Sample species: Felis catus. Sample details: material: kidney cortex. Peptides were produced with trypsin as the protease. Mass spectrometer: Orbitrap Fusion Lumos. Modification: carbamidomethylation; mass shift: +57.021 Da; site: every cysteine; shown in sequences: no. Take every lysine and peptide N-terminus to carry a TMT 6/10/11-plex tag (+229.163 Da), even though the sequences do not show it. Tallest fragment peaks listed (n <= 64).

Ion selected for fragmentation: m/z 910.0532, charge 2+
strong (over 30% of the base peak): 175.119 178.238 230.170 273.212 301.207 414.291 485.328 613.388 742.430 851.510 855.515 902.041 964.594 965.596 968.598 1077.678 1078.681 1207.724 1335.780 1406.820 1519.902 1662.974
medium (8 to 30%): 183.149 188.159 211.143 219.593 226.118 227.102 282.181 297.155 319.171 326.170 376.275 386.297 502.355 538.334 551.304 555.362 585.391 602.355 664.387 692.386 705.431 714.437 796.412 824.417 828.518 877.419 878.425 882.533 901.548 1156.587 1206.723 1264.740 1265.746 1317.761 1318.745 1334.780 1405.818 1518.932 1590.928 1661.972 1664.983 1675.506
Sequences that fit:
  ALAQEILPQAPIAVR - 99%
Mods: only the fixed ones
Formula: C80[13C]4H144N21[15N]O22
Mass error: -0.6 ppm
Explained intensity: 58%
From protein: Enoyl-CoA hydratase domain containing 2 (ECHDC2, A0ABI7ZC36)
Protein positions: 231-245
Order not shown by the fragments: P8-A10, P11-V14
Peak labels: {"y1": 175.119, "LP-CO internal": 183.149, "LP internal": 211.143, "PQ internal": 226.118, "whole tag": 230.170, "a1": 273.212, "API internal": 282.181, "PQA internal": 297.155, "b1": 301.207, "a2": 386.297, "b2": 414.291, "b3": 485.328, "y5-NH3": 538.334, "y5": 555.362, "a4": 585.391, "b4": 613.388, "a5": 714.437, "b5": 742.430, "y8": 851.510, "b6": 855.515, "prec-NH3 2+": 901.548, "y9": 964.594, "b7": 968.598, "y10": 1077.678, "y11": 1206.723, "b10": 1264.740, "b10 M+1": 1265.746, "y12-NH3": 1317.761, "y12": 1334.780, "y13": 1405.818}